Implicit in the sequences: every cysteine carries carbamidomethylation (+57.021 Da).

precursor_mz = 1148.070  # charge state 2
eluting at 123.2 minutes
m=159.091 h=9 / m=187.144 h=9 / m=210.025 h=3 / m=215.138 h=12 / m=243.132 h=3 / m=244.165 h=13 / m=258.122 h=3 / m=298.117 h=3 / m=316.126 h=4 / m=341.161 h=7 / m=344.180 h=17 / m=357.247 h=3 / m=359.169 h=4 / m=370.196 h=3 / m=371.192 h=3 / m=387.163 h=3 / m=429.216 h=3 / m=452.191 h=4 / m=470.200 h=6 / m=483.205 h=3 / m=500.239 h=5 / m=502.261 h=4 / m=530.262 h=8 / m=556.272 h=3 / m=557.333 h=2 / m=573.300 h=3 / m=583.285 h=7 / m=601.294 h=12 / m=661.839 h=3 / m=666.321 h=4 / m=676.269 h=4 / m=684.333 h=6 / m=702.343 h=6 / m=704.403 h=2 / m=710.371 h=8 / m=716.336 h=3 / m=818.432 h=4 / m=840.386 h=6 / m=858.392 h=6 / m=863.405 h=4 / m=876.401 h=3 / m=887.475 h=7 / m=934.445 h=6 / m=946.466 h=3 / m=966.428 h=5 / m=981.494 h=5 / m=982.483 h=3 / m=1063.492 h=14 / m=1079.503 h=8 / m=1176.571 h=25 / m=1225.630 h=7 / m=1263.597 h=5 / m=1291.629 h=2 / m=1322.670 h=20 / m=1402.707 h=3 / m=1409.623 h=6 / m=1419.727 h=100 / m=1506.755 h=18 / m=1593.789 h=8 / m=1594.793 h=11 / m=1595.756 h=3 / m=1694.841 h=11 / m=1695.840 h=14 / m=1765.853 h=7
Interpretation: TLEWATSSPPPFYNFAELPK
Conf.: 0.99
Other contenders: none in contention
PTMs: none
Monoisotopic mass: 2294.1259 Da
Bonds covered: 15 of 19
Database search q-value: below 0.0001
Protein match: Cytochrome bo(3) ubiquinol oxidase subunit 1 (cyoB, Q9I426)
Neutral mass: 2294.125 Da
Order not fixed by the main ion series: T1-L2, P11-F12, A16-E17, P19-K20
Annotated peaks:
y2 +PK: 244.165
y3 +L: 357.247
y5 +AE: 557.333
y6 +F: 704.403
y7 +N: 818.432
y8 +Y: 981.494
y10 +PF: 1225.630
y11 +P: 1322.670
y11²⁺: 661.839
y12 +P: 1419.727
y12²⁺: 710.371
y13 +S: 1506.755
y14 +S: 1593.789
y15 +T: 1694.841
y16 +A: 1765.853
b2 +TL: 215.138
b3 +E: 344.180
b4 +W: 530.262
b5 +A: 601.294
b6 +T: 702.343
b8 +SS: 876.401
y12-NH3: 1402.707
b5-H2O: 583.285
b6-H2O: 684.333
b8-H2O: 858.392
a2: 187.144
a4: 502.261
a5: 573.300
LE internal: 243.132
WA internal: 258.122
EW-H2O internal: 298.117
EW internal: 316.126
WAT-H2O internal: 341.161
WAT internal: 359.169
EWA internal: 387.163
PPPFYN internal: 716.336
Imm-W: 159.091
y14 13C: 1594.793
y15 13C: 1695.840

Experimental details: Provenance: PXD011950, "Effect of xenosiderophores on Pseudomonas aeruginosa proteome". The sample under study is from Pseudomonas aeruginosa PAO1. Sample conditions: strain: PAO1; material: cell lysate; medium: iron-starvation medium. The proteins were cleaved with trypsin. Which instrument? Q Exactive.